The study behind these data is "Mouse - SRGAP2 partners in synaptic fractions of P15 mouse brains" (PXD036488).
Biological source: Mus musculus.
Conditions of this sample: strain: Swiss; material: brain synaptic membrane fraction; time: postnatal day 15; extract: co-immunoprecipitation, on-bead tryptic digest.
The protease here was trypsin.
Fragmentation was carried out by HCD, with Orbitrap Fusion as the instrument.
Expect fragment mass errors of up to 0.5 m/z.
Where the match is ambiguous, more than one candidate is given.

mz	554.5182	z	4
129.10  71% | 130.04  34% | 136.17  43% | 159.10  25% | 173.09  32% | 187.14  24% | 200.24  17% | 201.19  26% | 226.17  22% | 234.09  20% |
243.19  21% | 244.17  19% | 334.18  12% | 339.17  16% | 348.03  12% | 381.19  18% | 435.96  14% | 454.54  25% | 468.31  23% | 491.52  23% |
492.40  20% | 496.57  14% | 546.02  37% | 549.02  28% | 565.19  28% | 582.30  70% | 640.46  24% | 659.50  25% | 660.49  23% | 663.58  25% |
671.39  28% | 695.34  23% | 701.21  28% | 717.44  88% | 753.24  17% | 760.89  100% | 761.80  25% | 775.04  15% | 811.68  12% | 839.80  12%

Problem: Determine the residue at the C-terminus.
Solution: Lysine (K).

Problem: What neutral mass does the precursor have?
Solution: Evaluating 4 × (m/z − 1.00728) gives 2214.044 Da.

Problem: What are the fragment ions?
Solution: 760.89 is y_12++; 717.44 is y_11++; 129.10 is y_1-H2O; 582.30 is b_5; 640.46 is y_5 or b_11-H2O++; 468.31 is b_4; 695.34 is b_6; 226.17 is b_2; 234.09 is y_2; 381.19 is y_3; 339.17 is b_3

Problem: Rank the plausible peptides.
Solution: KPLENLSDEDRFMMQFSK, probability 99%

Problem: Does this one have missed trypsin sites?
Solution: 1 skipped, after R11.

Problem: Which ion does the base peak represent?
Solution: You are looking at y_12++ at m/z 760.89, which corresponds to the last 12 residues (SDEDRFMMQFSK), charge 2+.